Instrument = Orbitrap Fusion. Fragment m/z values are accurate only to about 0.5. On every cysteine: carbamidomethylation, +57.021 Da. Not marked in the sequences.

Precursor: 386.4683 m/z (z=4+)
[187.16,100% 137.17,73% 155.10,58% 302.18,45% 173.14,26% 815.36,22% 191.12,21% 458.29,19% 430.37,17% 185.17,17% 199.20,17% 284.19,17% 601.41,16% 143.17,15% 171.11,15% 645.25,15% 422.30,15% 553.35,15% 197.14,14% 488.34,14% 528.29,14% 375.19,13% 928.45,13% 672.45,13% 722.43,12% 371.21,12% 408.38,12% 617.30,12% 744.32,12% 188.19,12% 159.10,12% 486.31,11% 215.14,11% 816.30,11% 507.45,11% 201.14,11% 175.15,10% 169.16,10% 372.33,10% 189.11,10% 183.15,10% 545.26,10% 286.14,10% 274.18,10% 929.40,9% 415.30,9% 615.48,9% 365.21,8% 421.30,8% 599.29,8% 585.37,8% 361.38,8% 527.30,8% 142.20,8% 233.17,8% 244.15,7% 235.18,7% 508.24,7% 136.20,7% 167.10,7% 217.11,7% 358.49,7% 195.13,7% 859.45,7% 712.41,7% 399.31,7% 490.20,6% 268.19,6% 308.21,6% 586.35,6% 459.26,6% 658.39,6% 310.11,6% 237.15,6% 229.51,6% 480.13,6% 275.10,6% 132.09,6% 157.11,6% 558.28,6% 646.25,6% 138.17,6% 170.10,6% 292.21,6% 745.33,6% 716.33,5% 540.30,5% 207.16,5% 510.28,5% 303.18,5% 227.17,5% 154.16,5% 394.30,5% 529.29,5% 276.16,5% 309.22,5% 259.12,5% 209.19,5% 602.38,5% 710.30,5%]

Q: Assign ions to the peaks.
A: 155.10 y1, 302.18 y2, 415.30 y3, 486.31 y4, 585.37 y5, 859.45 y7, 430.37 y7²⁺, 507.45 y9²⁺, 615.48 y11²⁺, 201.14 b2, 137.17 y1-H2O, 284.19 y2-H2O, 183.15 b2-H2O, 173.14 a2, 286.14 a3, 722.43 y6 or y13²⁺

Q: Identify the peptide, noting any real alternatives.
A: VTLSEGPHHVALFK[+8.0142]
Assignment confidence: very high
Lower-ranked matches: n/a

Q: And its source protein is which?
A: Dynamin-like GTPase OPA1, mitochondrial (OPA1, O60313), residues 329 to 342.

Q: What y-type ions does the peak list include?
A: y1, y2, y3, y4, y5, y7, y9 and y11.